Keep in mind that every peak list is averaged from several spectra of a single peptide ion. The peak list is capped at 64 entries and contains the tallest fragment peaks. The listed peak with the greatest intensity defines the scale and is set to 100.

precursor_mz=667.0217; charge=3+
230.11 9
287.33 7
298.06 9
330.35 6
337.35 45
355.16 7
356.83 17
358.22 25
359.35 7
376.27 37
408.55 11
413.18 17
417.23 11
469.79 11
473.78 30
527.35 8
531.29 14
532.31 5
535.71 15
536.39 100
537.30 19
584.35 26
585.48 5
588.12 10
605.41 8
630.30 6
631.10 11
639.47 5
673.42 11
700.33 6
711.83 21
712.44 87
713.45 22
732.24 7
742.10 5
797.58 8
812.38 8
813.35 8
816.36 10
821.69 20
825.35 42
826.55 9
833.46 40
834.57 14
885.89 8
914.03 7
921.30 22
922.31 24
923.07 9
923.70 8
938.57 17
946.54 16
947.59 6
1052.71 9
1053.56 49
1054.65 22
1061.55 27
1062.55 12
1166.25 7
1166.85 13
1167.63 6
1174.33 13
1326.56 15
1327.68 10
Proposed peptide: [TMT6plex]-GAPEQILDLC[Carbamidomethyl]HC[Carbamidomethyl]K[TMT6plex] [0.99]
Theoretical neutral mass: 1998.0432 Da
Bond coverage: 11 of 12
Fragment annotation:
287.33	b1
330.35	a2
337.35	y3 2+
356.83	b5 2+
358.22	b2
376.27	y1
413.18	b6 2+
417.23	y4 2+
469.79	b7 2+
473.78	y5 2+
527.35	b8 2+
531.29	y6 2+
536.39	y2
537.30	y2 isotope
584.35	b4
585.48	b4 isotope
588.12	y7 2+
673.42	y3
712.44	b5
713.45	b5 isotope
816.36	y4-NH3
821.69	y11 2+
825.35	b6
833.46	y4
834.57	y4 isotope
938.57	b7
946.54	y5
947.59	y5 isotope
1053.56	b8
1054.65	b8 isotope
1061.55	y6
1062.55	y6 isotope

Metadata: Organism of origin: Zea mays. How were the ions fragmented? By CID. Fragments were measured at unit resolution, so match them within 0.5 m/z.